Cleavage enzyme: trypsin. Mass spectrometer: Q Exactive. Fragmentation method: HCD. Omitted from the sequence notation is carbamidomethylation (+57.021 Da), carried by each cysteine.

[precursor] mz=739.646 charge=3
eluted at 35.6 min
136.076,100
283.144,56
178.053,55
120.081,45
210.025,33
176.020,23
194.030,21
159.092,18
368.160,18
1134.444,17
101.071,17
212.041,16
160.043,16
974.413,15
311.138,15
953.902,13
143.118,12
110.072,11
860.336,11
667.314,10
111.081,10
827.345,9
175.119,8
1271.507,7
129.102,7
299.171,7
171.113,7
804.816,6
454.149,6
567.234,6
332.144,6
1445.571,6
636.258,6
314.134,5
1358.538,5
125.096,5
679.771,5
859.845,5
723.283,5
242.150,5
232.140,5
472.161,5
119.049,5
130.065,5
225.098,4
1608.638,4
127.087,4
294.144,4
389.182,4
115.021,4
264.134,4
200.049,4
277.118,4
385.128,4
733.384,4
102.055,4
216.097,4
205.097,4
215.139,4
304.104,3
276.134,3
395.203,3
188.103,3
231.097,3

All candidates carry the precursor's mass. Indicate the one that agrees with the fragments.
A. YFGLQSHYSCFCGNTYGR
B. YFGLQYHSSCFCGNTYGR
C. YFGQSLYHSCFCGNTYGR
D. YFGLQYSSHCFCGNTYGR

Best fit: D
Matched b and y ions stand at 12 for A, 14 for B, 12 for C and 18 for D.

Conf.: near certain, 99%
Explained peaks:
* 175.12 = y1
* 232.14 = y2
* 395.20 = y3
* 667.31 = y6
* 827.35 = y7
* 974.41 = y8
* 1134.44 = y9
* 1271.51 = y10
* 636.26 = y10^2+
* 1358.54 = y11
* 679.77 = y11^2+
* 1445.57 = y12
* 723.28 = y12^2+
* 1608.64 = y13
* 804.82 = y13^2+
* 953.90 = y16^2+
* 311.14 = b2
* 368.16 = b3
* 859.85 = y14-H2O^2+
* 860.34 = y14-NH3^2+
* 283.14 = a2
* 143.12 = int. GL-CO
* 171.11 = int. GL
* 188.10 = int. NT-CO
* 205.10 = int. FG
* 216.10 = int. NT
* 225.10 = int. SH
* 242.15 = int. LQ
* 299.17 = int. GLQ
* 385.13 = int. SHC
* 472.16 = int. SSHC
* 101.07 = Imm-Q
* 110.07 = Imm-H
* 120.08 = Imm-F
* 136.08 = Imm-Y